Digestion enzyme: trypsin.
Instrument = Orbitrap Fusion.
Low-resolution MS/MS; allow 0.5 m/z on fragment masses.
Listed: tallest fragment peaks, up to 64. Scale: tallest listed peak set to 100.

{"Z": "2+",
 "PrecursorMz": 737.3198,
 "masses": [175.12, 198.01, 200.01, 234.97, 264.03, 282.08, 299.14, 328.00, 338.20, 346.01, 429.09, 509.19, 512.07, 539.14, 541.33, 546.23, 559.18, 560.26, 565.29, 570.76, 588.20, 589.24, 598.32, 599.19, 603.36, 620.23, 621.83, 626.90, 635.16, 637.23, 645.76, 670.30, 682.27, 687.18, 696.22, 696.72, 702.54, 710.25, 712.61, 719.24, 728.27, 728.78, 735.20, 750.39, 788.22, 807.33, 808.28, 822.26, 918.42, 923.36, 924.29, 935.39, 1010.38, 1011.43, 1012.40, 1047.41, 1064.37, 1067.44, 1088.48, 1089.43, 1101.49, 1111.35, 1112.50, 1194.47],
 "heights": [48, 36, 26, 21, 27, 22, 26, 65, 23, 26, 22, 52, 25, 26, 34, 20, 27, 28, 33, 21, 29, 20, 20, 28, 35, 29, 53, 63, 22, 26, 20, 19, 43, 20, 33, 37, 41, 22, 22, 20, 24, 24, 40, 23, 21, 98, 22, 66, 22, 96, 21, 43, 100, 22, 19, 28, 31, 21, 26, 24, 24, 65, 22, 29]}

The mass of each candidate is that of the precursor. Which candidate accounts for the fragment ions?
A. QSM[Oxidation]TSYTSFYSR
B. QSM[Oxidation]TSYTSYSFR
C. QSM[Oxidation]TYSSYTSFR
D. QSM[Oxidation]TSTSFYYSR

Selected: D, QSM[Oxidation]TSTSFYYSR. b and y ions matched: 4 for A, 4 for B, 4 for C and 7 for D.

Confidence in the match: secure, 99%
Annotation: y8 (1010.38); y7 (923.36); y6 (822.26); y9 (1111.35); y1 (175.12); y5 (735.20); b2-H2O (198.01); b10-H2O (1194.47); y4 (588.20); b3-NH3 (346.01); precursor-H2O++ (728.27); b6-NH3 (635.16); y8 isotope (1011.43); y9 isotope (1112.50); y7 isotope (924.29)